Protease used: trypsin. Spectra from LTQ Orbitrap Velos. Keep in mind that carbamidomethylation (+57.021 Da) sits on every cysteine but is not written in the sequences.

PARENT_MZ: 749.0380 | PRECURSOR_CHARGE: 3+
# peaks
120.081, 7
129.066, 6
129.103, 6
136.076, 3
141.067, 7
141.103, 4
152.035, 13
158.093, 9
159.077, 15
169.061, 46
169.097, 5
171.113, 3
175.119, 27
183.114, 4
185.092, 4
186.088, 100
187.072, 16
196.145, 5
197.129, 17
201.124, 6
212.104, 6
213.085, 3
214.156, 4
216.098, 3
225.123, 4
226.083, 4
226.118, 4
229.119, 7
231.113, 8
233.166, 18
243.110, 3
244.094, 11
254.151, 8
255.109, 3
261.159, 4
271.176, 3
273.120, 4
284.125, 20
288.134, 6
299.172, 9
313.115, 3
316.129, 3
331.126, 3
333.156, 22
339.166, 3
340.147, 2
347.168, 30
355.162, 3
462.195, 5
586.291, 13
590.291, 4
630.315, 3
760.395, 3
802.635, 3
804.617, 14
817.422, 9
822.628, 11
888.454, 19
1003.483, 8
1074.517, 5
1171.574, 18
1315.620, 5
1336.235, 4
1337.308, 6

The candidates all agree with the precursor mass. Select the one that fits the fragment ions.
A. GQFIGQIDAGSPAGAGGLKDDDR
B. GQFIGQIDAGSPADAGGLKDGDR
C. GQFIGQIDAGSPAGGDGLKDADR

Choice B (GQFIGQIDAGSPADAGGLKDGDR).

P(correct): 99%
Assignments:
ion	m/z
immonium F	120.081
internal AG	129.066
internal PA-CO	141.103
a(2)	158.093
internal DA-CO	159.077
b(2)-NH3	169.061
internal PA	169.097
internal IG	171.113
y(1)	175.119
internal SP	185.092
b(2)	186.088
internal DA	187.072
internal ID-CO	201.124
internal AGS	216.098
internal ID	229.119
internal FI-CO	233.166
internal DAG	244.094
internal FI	261.159
y(2)-NH3	273.120
internal PAD	284.125
internal IGQ	299.172
b(3)-NH3	316.129
internal DAGS	331.126
b(3)	333.156
y(3)	347.168
internal PADA	355.162
y(4)	462.195
y(12) 2+	586.291
y(5)	590.291
y(7)	760.395
y(8)	817.422
y(9)	888.454
y(10)	1003.483
b(11)	1074.517
b(12)	1171.574
y(14)	1315.620